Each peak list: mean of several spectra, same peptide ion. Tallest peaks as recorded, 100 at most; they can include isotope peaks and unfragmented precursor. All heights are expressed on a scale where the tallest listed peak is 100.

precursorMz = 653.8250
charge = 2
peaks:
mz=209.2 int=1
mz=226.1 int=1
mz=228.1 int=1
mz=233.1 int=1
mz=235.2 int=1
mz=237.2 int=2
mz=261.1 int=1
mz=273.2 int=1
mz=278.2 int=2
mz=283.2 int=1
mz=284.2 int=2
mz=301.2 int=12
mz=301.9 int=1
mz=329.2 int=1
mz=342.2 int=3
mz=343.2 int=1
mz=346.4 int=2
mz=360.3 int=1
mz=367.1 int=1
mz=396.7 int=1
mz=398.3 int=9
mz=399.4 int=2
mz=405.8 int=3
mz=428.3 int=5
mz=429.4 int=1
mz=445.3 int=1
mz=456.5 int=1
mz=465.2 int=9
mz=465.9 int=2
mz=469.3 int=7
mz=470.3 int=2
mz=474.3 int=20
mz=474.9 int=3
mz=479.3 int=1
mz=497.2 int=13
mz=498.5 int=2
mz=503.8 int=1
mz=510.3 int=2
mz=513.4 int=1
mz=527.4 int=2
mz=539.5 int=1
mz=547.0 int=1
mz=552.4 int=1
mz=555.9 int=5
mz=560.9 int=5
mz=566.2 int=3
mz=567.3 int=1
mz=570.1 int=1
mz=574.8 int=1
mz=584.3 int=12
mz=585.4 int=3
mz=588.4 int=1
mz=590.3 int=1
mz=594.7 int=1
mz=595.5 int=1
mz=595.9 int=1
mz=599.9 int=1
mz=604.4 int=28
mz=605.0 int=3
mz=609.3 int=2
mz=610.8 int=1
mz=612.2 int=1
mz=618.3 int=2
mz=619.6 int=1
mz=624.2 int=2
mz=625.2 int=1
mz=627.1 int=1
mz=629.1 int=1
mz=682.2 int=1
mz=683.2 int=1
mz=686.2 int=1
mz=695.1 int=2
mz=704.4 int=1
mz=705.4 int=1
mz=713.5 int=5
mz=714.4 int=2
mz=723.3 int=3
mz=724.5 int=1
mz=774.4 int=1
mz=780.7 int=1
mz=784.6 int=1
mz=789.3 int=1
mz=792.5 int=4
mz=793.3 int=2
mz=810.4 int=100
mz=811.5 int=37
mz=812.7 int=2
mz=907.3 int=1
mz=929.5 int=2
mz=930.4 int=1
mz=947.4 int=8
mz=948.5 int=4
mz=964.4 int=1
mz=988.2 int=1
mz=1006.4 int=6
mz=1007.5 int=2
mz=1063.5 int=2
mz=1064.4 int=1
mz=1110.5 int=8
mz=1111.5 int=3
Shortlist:
1) VPYHPEGPEGPK (very strong)
Modifications: none
Formula: C60H87N15O18
Monoisotopic mass: 1305.6354 Da
Share of listed intensity explained: 73%
Species: Schizosaccharomyces pombe
Order not shown by the fragments: P5-E6, G7-E9, P11-K12
Interpreted peaks:
810.4,y8
811.5,y8 M+1
604.4,y11^2+
474.3,y9^2+
497.2,b4
301.2,y3
584.3,y6
465.2,y9-H2O^2+
947.4,y9
1110.5,y10
469.3,a4
1006.4,b9
555.9,y10^2+
792.5,y8-H2O
948.5,y9 M+1
1111.5,y10 M+1
723.3,b6
342.2,b3-H2O
585.4,y6 M+1
405.8,y8^2+
929.5,y9-H2O
1007.5,b9 M+1
1063.5,b10
1064.4,b10 M+1

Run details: The sample was prepared from Schizosaccharomyces pombe. Fragment ions were generated by CID. Low-resolution MS/MS; allow 0.5 m/z on fragment masses.